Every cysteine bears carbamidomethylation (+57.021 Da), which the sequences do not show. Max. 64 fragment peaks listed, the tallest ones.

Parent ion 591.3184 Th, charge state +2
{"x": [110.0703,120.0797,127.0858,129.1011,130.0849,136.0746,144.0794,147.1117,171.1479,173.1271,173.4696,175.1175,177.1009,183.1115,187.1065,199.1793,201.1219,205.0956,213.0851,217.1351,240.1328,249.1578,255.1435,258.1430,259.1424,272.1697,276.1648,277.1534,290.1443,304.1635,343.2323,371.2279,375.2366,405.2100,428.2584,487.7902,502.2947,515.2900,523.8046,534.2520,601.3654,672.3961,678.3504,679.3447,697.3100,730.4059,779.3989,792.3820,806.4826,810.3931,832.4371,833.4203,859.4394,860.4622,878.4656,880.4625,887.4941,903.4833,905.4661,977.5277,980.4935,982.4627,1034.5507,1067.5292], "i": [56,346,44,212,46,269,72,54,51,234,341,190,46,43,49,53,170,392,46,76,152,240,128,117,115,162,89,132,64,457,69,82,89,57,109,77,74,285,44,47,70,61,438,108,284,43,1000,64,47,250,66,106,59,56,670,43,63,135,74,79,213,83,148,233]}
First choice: FGVVTYSGVPR
ID confidence: confident
Mods: none; Chemical formula: C55H84N14O15; Matched intensity: 49%; Bonds covered: 9 of 10; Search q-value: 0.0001; Source protein: Collagen alpha-6(VI) chain-like protein (ROHU_035255, A0A498LQS3); Observed mass: 1180.622 Da; Order not fixed by the main ion series: G8-V9
Peak labels:
ion	m/z
immonium F	120.0797
immonium Y	136.0746
y1	175.1175
a2	177.1009
b2	205.0956
y2-NH3	255.1435
y2	272.1697
b3	304.1635
y4	428.2584
y5	515.2900
y6	678.3504
y7	779.3989
y8-H2O	860.4622
y8	878.4656
y9	977.5277
y10	1034.5507
Likely co-fragmented peptide: ISGLIYEETR (2+), giving b2 201.1219, b3 258.1430, y2 276.1648, b4 371.2279, y5 697.3100, y6 810.3931, y8 980.4935, y9 1067.5292

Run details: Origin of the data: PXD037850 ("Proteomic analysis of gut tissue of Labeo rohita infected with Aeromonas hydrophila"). Sample: Labeo rohita. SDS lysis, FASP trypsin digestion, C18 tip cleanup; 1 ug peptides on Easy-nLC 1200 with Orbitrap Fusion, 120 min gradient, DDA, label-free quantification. Experimental condition: material: intestine tissue; treatment: vehicle (PBS injection); time: 48 hours post infection. The digest was prepared with trypsin. These are HCD spectra acquired on Orbitrap Fusion.